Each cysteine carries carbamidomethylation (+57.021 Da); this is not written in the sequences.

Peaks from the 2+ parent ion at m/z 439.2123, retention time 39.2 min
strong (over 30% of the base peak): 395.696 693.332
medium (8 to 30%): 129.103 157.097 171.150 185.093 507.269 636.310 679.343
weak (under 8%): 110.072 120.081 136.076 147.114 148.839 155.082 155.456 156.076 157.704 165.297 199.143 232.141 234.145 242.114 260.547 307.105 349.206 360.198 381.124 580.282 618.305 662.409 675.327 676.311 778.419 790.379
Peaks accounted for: none
Match: no reliable match

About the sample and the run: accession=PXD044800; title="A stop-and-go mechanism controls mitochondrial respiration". Species of origin: Saccharomyces cerevisiae. Experimental condition: material: mitochondria. Digestion protease: trypsin. These spectra were measured on Orbitrap Exploris 480.